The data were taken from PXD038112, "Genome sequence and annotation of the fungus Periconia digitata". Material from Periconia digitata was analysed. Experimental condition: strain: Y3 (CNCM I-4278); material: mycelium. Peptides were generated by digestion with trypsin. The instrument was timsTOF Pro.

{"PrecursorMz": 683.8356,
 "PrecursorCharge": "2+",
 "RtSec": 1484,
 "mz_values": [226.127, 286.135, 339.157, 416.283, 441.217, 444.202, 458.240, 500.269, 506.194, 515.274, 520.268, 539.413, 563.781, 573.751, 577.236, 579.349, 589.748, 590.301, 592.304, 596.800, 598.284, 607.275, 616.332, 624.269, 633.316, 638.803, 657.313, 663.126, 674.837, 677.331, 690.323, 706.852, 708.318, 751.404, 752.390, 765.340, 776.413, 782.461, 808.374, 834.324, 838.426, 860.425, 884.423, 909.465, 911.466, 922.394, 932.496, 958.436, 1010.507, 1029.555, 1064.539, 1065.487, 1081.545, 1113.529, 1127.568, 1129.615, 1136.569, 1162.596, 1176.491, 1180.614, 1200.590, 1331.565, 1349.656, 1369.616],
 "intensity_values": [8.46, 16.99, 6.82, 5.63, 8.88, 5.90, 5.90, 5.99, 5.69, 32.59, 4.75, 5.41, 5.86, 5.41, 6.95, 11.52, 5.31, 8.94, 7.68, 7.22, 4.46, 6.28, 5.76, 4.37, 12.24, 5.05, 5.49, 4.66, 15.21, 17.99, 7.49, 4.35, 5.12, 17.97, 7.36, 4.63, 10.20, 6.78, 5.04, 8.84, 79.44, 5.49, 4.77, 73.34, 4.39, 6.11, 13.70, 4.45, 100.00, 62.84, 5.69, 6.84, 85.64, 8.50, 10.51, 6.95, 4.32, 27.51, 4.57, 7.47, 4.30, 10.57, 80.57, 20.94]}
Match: DAVATASGDYLVGK
Probability correct: 0.99
Mods: none
Elemental formula: C59H95N15O22
Monoisotopic mass: 1365.6776 Da
Error: -15.3 ppm
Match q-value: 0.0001
Source protein: Pep3/Vps18/deep orange domain-containing protein (PDIGIT_LOCUS6913, A0A9W4XQL4)
Protein's organism: Periconia digitata
Neutral mass: 1365.657 Da
Stretches of unproven order: D1-A2, G8-D9, L11-K14
Peaks accounted for: {"b3": 286.135, "y4": 416.283, "y5": 579.349, "b7-H2O": 598.284, "precursor-H2O^2": 674.837, "y7": 751.404, "y8": 838.426, "y9": 909.465, "y10": 1010.507, "y11-NH3": 1064.539, "y11": 1081.545, "y12-H2O": 1162.596, "y12": 1180.614}